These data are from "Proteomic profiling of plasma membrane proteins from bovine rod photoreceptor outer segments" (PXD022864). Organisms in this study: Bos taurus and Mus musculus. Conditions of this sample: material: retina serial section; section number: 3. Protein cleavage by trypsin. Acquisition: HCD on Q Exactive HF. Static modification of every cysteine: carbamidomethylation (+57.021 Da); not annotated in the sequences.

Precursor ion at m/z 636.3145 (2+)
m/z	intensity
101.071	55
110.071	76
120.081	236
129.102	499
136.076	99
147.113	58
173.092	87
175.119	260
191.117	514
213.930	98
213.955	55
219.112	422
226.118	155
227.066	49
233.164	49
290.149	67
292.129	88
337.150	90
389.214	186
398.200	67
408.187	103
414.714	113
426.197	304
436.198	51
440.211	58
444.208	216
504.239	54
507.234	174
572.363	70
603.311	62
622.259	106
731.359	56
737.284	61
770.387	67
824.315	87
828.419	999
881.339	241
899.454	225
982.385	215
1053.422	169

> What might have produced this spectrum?
EDKAPQVDVDR (very strong)

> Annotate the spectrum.
175.119 y1; 290.149 y2; 389.214 y3; 504.239 y4; 603.311 y5; 731.359 y6; 828.419 y7; 414.714 y7++; 899.454 y8; 444.208 b4; 227.066 b2-H2O; 426.197 b4-H2O; 440.211 internal PQVD; 101.071 immonium Q